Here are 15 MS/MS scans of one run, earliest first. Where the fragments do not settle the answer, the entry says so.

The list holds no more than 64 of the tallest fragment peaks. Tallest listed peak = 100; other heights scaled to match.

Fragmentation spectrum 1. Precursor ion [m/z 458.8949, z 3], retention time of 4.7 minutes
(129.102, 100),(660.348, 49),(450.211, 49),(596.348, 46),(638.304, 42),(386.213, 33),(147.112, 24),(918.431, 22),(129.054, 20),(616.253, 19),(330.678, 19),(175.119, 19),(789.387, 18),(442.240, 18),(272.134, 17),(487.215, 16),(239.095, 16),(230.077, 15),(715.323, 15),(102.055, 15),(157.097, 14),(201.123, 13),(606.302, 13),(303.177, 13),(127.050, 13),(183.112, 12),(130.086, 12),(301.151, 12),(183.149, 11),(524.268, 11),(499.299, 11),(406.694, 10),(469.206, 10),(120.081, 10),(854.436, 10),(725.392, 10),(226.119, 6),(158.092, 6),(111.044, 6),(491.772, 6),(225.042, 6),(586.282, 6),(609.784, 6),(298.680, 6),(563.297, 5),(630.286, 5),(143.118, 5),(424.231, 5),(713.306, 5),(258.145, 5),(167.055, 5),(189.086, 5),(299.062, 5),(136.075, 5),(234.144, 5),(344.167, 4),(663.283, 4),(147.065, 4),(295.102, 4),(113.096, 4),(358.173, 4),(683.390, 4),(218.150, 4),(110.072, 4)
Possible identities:
- VGD(cam)KEEPIM(ox)QR | toss-up
- VGDK(cam)EEPIM(ox)QR | long shot
Peak identities (first sequence):
y1 175.119
y2 303.177
y3 450.211
y4 563.297
y5 660.348
y5(2+) 330.678
y6 789.387
y7 918.431
y10(2+) 638.304
b2 157.097
b5 586.282
b6 715.323
b7(2+) 406.694
y1-17 158.092
y3-64 386.213
y4-64 499.299
y5-64 596.348
y5-64(2+) 298.680
y6-64 725.392
y7-64 854.436
y10-64(2+) 606.302
a2 129.102
a3 301.151
int GD(cam) 230.077
int KE 258.145
int GD(cam)K 358.173
int GD(cam)KE 487.215
E immonium 102.055

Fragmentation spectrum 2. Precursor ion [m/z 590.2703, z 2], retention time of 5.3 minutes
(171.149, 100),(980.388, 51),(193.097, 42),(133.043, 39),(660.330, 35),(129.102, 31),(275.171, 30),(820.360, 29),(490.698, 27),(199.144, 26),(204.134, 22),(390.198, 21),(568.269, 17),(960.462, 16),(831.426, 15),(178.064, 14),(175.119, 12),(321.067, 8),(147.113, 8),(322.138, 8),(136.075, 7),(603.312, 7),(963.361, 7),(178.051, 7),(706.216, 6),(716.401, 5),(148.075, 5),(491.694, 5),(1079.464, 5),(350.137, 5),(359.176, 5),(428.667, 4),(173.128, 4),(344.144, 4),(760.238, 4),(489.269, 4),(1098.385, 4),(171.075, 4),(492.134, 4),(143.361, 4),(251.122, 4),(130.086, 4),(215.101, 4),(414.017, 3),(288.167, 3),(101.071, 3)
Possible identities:
- VVC(cam)C(cam)GNVDAGK isolated at M+1 | near certain
Modified residues: carbamidomethylation on C3 and carbamidomethylation on C4; Share of listed intensity explained: 69%; Bond coverage: 10 of 10; Species: Dictyostelium discoideum; Order taken from the database: none
Peak identities:
y1 147.113
y2 204.134
y3 275.171
y4 390.198
y5 489.269
y6 603.312
y7 660.330
y8 820.360
y9 980.388
y9(2+) 490.698
y10 1079.464
b2 199.144
b3 359.176
y1-18 129.102
y1-17 130.086
y9-17 963.361
a2 171.149
int VD 215.101
int C(cam)C(cam) 321.067
int C(cam)C(cam)GN 492.134
C(cam) immonium 133.043

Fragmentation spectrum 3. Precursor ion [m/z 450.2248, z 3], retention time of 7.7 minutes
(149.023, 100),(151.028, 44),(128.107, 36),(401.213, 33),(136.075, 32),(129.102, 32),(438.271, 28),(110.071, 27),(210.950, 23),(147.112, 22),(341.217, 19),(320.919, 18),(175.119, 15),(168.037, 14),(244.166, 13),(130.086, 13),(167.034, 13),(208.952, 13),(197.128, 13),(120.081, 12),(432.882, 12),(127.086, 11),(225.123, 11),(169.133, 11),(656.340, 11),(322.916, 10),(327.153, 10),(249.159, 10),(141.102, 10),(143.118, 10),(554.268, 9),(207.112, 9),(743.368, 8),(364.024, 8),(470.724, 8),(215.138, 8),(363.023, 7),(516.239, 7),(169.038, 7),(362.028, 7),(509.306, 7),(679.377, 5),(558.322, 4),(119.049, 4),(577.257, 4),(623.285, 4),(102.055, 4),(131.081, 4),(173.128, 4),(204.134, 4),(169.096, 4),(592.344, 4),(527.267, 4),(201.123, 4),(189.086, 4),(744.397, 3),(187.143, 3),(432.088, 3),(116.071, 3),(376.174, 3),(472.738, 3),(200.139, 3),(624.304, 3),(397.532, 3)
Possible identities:
- TH(cam)LSLSHDPER | long shot
- (cam)-THLSLSHDPER | long shot
Peak identities (first sequence):
y1 175.119
y3 401.213
y4 516.239
y5(2+) 327.153
y8(2+) 470.724
y9(2+) 527.267
y10(2+) 624.304
E immonium 102.055
H immonium 110.071

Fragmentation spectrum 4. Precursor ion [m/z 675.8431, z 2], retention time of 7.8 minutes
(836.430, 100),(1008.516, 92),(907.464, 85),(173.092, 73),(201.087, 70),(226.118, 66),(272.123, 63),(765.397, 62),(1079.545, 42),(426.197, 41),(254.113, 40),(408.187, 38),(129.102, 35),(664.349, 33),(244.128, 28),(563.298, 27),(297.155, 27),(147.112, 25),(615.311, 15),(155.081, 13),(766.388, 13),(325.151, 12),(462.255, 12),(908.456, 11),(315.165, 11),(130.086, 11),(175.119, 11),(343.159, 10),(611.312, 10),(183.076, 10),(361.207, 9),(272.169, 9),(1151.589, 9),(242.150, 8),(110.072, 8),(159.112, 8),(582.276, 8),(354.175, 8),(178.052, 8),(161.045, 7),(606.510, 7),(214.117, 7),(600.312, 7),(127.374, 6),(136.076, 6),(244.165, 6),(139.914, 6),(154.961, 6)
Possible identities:
- EAAATAATTTTAE(me)K | very likely
Modified residues: methylation on E13; Share of listed intensity explained: 75%; Bond coverage: 12 of 13; Species: Dictyostelium discoideum; Order taken from the database: A12-E13
Peak identities:
y1 147.112
y3 361.207
y4 462.255
y5 563.298
y6 664.349
y7 765.397
y8 836.430
y9 907.464
y10 1008.516
y11 1079.545
y13(2+) 611.312
b2 201.087
b3 272.123
b4 343.159
y1-18 129.102
y1-17 130.086
b2-18 183.076
b3-18 254.113
b4-18 325.151
b5-18 426.197
a2 173.092
a3 244.128
a4 315.165
int AAA 214.117

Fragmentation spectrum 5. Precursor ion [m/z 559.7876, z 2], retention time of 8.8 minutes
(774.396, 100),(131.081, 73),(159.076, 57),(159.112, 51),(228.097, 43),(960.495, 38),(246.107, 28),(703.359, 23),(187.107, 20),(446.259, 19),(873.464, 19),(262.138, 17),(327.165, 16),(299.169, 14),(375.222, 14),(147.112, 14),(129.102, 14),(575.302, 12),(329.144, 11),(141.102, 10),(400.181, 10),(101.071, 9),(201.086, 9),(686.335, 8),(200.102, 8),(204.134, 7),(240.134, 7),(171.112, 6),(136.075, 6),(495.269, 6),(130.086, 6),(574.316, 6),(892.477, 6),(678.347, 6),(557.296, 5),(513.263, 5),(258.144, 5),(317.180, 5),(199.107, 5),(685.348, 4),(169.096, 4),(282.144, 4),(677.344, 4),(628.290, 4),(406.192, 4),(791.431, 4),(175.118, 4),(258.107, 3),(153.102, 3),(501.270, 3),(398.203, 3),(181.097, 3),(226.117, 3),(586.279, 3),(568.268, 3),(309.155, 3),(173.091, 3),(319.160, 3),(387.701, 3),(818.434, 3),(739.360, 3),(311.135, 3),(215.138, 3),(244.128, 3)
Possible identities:
- SASVAQQ(deam)ALDK | likely
- SASVAQ(deam)QALDK | long shot
Species: Dictyostelium discoideum
Peak identities (first sequence):
y1 147.112
y2 262.138
y3 375.222
y4 446.259
y5 575.302
y6 703.359
y7 774.396
y7(2+) 387.701
y8 873.464
y9 960.495
b2 159.076
b3 246.107
y1-18 129.102
y1-17 130.086
y2-18 244.128
y5-18 557.296
y6-18 685.348
y6-17 686.335
b3-18 228.097
b4-18 327.165
b5-18 398.203
a2 131.081
int SV-28 159.112
int SV-18 169.096
int VA 171.112
int Q(deam)A-28 173.091
int SV 187.107
int AQ 200.102
int Q(deam)A 201.086
int ASV-18 240.134
int QQ(deam) 258.107
int ASV 258.144
int VAQ 299.169
int AQQ(deam) 329.144
int AQQ(deam)A 400.181
Q immonium 101.071

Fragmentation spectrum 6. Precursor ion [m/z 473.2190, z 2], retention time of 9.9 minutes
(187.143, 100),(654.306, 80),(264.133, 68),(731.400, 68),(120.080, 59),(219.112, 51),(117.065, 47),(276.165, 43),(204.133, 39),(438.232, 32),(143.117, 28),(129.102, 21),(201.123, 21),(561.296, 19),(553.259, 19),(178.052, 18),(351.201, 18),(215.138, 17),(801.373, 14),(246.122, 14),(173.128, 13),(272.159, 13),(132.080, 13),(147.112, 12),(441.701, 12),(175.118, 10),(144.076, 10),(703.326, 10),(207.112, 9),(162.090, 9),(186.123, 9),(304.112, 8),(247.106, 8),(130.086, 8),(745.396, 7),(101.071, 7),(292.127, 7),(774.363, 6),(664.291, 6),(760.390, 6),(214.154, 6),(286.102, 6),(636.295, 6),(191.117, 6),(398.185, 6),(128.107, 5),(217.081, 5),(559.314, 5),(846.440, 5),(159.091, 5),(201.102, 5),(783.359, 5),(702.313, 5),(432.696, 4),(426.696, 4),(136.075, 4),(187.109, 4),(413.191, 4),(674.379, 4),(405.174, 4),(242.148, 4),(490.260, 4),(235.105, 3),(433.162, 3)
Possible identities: not identified

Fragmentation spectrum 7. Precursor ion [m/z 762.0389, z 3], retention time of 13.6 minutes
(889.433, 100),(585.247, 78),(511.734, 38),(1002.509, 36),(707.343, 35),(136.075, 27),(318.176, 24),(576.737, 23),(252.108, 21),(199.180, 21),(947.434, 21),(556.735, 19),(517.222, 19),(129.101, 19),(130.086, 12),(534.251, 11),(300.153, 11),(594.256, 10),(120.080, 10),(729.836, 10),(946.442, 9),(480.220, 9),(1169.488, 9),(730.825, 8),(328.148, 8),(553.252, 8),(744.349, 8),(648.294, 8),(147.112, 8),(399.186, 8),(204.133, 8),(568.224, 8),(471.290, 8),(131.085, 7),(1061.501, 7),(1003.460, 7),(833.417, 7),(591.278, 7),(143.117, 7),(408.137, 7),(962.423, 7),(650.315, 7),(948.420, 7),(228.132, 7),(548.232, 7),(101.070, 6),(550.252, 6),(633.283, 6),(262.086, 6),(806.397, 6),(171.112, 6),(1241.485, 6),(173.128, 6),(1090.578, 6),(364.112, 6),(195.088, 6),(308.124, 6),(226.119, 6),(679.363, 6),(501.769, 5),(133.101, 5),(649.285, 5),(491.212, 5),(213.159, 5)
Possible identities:
- (cam)-GHLDNISNNM(ox)LIGAINSENGK | toss-up
- GH(cam)LDNISNNM(ox)LIGAINSENGK | long shot
Peak identities (first sequence):
y1 147.112
y2 204.133
y3 318.176
y5 534.251
y6 648.294
y9 889.433
y10 1002.509
y10(2+) 501.769
b2 252.108
b4 480.220
b5 594.256
b6 707.343
b9(2+) 511.734
b10 1169.488
b10(2+) 585.247
y1-18 129.101
y1-17 130.086
y5-17 517.222
y7-17 744.349
b10-17(2+) 576.737
b11-17(2+) 633.283
int IG-28 143.117
int IG 171.112
int NI 228.132
int NM(ox) 262.086

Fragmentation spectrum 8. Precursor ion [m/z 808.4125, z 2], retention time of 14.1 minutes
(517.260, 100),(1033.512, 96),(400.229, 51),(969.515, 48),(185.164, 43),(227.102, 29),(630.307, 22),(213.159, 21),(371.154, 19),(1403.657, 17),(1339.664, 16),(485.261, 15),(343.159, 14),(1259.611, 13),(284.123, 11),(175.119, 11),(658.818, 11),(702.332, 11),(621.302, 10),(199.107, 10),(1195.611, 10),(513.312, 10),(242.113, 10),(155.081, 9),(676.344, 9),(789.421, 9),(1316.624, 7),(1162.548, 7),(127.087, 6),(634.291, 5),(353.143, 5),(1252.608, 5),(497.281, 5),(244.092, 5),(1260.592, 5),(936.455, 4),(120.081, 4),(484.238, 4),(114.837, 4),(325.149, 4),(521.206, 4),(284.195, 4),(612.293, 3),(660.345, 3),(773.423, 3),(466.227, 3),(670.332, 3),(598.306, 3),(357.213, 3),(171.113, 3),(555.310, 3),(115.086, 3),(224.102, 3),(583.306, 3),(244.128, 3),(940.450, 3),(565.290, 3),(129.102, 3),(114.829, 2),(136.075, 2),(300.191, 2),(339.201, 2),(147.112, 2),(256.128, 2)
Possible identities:
- LVSGPEPM(ox)IM(diox)IPQR | very likely
Modified residues: oxidation on M8 and dioxidation on M10; Share of listed intensity explained: 88%; Bond coverage: 11 of 13; Species: Dictyostelium discoideum; Order taken from the database: L1-V2, P12-Q13
Peak identities:
y1 175.119
y3 400.229
y4 513.312
y5 676.344
y6 789.421
y7 936.455
y8 1033.512
y8(2+) 517.260
y9 1162.548
y10 1259.611
y10(2+) 630.307
y11 1316.624
y11(2+) 658.818
y12 1403.657
y12(2+) 702.332
b2 213.159
b3 300.191
b4 357.213
b6 583.306
y8-64 969.515
y8-64(2+) 485.261
y10-64 1195.611
y10-64(2+) 598.306
y10-18(2+) 621.302
y12-64 1339.664
y12-64(2+) 670.332
b4-18 339.201
b6-18 565.290
a2 185.164
a6 555.310
int GP-28 127.087
int GP 155.081
int PE-28 199.107
int SGP-18 224.102
int PE 227.102
int SGP 242.113
int VSG 244.128
int GPE 284.123
int SGPE 371.154
int PM(ox)IM(diox) 521.206
int PM(ox)IM(diox)I 634.291

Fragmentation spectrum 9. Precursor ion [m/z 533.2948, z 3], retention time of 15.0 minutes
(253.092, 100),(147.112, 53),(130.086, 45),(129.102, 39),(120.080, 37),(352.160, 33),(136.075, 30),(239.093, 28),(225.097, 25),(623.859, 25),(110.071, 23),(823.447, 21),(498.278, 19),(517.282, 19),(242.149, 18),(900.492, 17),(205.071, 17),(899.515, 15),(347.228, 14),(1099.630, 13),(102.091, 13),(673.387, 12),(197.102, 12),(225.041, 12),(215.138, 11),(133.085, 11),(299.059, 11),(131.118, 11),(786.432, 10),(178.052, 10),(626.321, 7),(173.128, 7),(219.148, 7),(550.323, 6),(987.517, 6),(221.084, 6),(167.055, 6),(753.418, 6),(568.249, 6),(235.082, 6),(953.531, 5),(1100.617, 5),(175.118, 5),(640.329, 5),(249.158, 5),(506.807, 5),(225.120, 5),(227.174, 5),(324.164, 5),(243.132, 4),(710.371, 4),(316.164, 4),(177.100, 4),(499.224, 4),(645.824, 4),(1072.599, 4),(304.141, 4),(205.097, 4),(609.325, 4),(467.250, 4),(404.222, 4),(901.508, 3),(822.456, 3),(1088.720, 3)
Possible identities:
- (fo)-SHVFSIIARPDSLK | likely
- S(fo)HVFSIIARPDSLK | long shot
Species: Dictyostelium discoideum
Peak identities (first sequence):
y1 147.112
y3 347.228
y7 786.432
y8 899.515
y9(2+) 506.807
y10 1099.630
y10(2+) 550.323
y11(2+) 623.859
y12(2+) 673.387
b2 253.092
b3 352.160
b4 499.224
b11(2+) 626.321
y1-18 129.102
y1-17 130.086
b2-18 235.082
b5-18 568.249
a2 225.097
a3 324.164
int II 227.174
H immonium 110.071
F immonium 120.080

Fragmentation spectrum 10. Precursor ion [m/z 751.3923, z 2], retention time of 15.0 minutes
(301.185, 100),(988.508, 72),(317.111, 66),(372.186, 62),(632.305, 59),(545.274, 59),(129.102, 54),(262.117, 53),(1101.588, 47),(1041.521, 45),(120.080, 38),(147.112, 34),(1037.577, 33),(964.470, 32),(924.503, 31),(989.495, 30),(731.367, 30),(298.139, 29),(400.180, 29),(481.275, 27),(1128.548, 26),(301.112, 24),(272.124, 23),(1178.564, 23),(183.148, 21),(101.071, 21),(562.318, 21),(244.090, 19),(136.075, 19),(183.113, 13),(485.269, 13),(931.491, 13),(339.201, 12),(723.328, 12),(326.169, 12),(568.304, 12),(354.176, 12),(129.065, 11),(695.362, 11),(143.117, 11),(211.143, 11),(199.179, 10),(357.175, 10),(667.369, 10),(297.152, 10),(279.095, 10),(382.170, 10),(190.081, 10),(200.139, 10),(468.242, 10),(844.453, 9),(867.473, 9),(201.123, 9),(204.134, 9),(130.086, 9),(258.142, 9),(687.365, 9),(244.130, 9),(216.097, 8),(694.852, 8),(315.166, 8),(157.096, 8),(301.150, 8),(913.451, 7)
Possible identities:
- GADGVLGSLVSPM(ox)PGK isolated at M+1 | near certain
Modified residues: oxidation on M13; Share of listed intensity explained: 52%; Bond coverage: 13 of 15; Species: Dictyostelium discoideum; Order taken from the database: G1-A2, P12-M13
Peak identities:
y1 147.112
y2 204.134
y3 301.185
y5 545.274
y6 632.305
y7 731.367
y8 844.453
y9 931.491
y10 988.508
y11 1101.588
b2 129.065
b3 244.090
b4 301.112
b5 400.180
y1-18 129.102
y1-17 130.086
y5-64 481.275
y6-64 568.304
y7-64 667.369
b5-18 382.170
a2 101.071
a3 216.097
a5 372.186
int LGS 258.142
int DGV 272.124

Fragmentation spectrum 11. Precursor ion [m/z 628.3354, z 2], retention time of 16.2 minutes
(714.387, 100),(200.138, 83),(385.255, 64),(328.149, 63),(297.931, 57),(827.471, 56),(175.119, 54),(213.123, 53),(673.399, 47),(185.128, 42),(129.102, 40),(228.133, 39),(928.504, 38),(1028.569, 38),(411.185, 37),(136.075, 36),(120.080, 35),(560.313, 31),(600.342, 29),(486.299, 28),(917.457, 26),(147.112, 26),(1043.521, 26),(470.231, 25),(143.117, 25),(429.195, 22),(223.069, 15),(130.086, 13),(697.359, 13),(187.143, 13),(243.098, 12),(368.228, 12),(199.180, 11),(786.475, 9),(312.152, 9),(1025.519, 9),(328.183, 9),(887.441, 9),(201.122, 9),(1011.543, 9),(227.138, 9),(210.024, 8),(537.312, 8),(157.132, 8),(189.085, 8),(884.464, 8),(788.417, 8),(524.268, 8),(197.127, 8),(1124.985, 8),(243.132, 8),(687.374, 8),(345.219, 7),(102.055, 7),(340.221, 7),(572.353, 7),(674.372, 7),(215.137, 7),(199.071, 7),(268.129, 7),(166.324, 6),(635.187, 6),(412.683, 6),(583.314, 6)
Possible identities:
- (fo)-ALDTLNNTPIR | very likely
Modified residues: formylation on the N-terminus; Share of listed intensity explained: 54%; Bond coverage: 8 of 10; Species: Dictyostelium discoideum; Order taken from the database: A1-L2, P9-I10
Peak identities:
y1 175.119
y3 385.255
y4 486.299
y5 600.342
y6 714.387
y7 827.471
y8 928.504
b2 213.123
b3 328.149
b4 429.195
y3-17 368.228
y5-17 583.314
y6-17 697.359
y9-18 1025.519
b4-18 411.185
b5-18 524.268
a2 185.128
int TL-28 187.143
int TL-18 197.127
int LN-28 200.138
int TL 215.137
int LN 228.133

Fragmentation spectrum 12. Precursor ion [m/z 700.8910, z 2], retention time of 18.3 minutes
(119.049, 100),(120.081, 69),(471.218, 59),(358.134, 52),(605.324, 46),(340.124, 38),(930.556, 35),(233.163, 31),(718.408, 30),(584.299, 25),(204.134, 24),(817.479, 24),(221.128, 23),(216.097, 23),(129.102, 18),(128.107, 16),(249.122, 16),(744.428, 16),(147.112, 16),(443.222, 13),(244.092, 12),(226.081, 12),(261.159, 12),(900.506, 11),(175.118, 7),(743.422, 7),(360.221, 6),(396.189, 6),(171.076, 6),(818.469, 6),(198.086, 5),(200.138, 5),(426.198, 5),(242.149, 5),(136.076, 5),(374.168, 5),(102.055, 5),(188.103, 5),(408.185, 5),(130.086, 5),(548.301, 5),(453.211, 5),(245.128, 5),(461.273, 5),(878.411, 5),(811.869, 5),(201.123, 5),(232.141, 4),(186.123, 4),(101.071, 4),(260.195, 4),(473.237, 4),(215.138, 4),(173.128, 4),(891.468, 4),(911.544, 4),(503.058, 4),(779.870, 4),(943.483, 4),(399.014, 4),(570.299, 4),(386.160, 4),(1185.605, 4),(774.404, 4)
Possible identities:
- (fo)-NTNILVLGSTGVGK | very likely
Modified residues: formylation on the N-terminus; Share of listed intensity explained: 50%; Bond coverage: 11 of 13; Species: Dictyostelium discoideum; Order taken from the database: N1-T2, G11-V12
Peak identities:
y1 147.112
y2 204.134
y4 360.221
y5 461.273
y6 548.301
y7 605.324
y8 718.408
y9 817.479
y10 930.556
b2 244.092
b3 358.134
b4 471.218
b5 584.299
y1-18 129.102
y1-17 130.086
y2-18 186.123
b2-18 226.081
b3-18 340.124
b4-18 453.211
a2 216.097
a4 443.222

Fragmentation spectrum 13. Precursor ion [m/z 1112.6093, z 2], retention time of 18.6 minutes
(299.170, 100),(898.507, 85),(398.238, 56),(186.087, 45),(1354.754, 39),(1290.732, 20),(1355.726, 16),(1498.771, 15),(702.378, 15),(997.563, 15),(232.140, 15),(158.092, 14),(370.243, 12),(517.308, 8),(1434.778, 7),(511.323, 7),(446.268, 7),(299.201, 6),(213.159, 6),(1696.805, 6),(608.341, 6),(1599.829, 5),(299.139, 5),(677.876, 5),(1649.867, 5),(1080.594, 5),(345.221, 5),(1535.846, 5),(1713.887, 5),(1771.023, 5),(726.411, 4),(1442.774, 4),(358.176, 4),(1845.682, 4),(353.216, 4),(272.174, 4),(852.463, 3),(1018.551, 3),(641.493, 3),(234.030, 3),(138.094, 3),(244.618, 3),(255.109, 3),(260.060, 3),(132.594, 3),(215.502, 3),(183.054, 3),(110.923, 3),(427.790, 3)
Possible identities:
- (cam)-GALVLNTGSPLM(ox)VPVGQATLGR | likely
Peak identities:
y2 232.140
y3 345.221
y4 446.268
y5 517.308
y7 702.378
y9 898.507
y13 1354.754
y13(2+) 677.876
y16 1599.829
y17 1713.887
b2 186.087
b3 299.170
b4 398.238
b5 511.323
b7 726.411
b11 1080.594
y16-64 1535.846
b6-17 608.341
b9-18 852.463
a2 158.092
a4 370.243
int LV 213.159
int VPVG 353.216
int PLM(ox) 358.176

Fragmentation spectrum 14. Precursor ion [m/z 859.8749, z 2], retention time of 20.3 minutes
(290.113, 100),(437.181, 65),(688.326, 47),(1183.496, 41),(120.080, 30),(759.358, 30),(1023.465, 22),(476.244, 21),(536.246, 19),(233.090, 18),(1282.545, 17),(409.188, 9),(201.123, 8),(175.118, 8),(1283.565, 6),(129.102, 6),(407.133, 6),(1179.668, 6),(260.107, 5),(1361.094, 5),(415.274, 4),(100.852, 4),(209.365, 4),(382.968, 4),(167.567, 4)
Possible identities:
- (fo)-GFGFVC(cam)YTAPDEATR | very likely
Modified residues: formylation on the N-terminus and carbamidomethylation on C6; Share of listed intensity explained: 85%; Bond coverage: 9 of 14; Species: Dictyostelium discoideum; Order taken from the database: G1-F2, Y7-T8, P10-D11, E12-T14
Peak identities:
y1 175.118
y4 476.244
y6 688.326
y7 759.358
y9 1023.465
y10 1183.496
b2 233.090
b3 290.113
b4 437.181
b5 536.246
a4 409.188
int VC(cam) 260.107
F immonium 120.080

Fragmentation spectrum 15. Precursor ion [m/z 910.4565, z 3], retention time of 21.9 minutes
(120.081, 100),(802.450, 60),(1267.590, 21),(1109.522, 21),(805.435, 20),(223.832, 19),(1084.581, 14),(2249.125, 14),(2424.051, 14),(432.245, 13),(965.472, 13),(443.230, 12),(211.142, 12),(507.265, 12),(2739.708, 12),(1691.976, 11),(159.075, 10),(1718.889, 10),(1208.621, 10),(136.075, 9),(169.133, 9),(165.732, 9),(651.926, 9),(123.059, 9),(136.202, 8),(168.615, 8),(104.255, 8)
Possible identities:
- VPVM(ox)VFIPGGAFTQGTGSC(cam)PLYDGLK isolated at M+2 | very likely
Modified residues: oxidation on M4 and carbamidomethylation on C19; Share of listed intensity explained: 70%; Bond coverage: 8 of 25; Species: Dictyostelium discoideum; Order taken from the database: V1-M4, V5-I7, P8-A11, F12-Q14, G15-T16, G17-S18, P20-Y22, D23-K26
Peak identities:
y4 432.245
y7 805.435
y8 965.472
y10 1109.522
y12 1267.590
b4 443.230
b7 802.450
b11 1084.581
a2 169.133
int GT 159.075
int IP 211.142
int M(ox)VFI 507.265
F immonium 120.081
Y immonium 136.075

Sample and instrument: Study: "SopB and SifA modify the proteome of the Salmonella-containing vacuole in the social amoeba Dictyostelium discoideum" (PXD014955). Organisms in this study: Dictyostelium discoideum and Salmonella enterica subsp. enterica serovar Typhimurium str. 14028S. Sample details: fraction: gel slice 4. The protease used was trypsin. Fragmentation: HCD; instrument: Q Exactive.